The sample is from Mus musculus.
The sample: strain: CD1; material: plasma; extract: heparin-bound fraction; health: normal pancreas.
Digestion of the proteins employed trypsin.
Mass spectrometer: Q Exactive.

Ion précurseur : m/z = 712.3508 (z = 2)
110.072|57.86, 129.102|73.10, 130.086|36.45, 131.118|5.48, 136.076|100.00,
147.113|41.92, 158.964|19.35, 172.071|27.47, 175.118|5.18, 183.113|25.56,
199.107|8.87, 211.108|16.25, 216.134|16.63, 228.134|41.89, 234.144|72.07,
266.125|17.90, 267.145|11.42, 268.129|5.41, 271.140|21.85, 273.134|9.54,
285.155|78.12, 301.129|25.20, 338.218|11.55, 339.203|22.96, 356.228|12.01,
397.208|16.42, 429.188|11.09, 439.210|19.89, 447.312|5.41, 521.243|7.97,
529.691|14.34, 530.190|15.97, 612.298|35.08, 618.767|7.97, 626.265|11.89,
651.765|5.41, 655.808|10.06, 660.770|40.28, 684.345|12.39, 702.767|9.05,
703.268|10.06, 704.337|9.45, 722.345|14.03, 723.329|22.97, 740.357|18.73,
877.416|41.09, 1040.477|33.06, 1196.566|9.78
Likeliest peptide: LNGVYHQGGTYSK (confident, 99%)
Molecular formula: C63H94N18O20; Monoisotopic mass: 1422.6892 Da; Bonds covered: 10 of 12; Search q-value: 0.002; Source protein: Fibrinogen gamma chain (Fgg, Q8VCM7); Measured neutral mass: 1422.687 Da; Specificity: one end was not made by the enzyme
Interpreted peaks: 147.113 y1, 234.144 y2, 397.208 y3, 612.298 y6, 740.357 y7, 877.416 y8, 439.210 y8++, 1040.477 y9, 1196.566 y11, 655.808 y12++, 228.134 b2, 285.155 b3, 684.345 b6, 129.102 y1-H2O, 130.086 y1-NH3, 216.134 y2-H2O, 722.345 y7-H2O, 723.329 y7-NH3, 211.108 b2-NH3, 267.145 b3-H2O, 268.129 b3-NH3, 172.071 internal-NG, 266.125 internal-HQ, 271.140 internal-NGV, 273.134 internal-YH-CO, 301.129 internal-YH, 429.188 internal-YHQ, 110.072 imm(H), 136.076 imm(Y)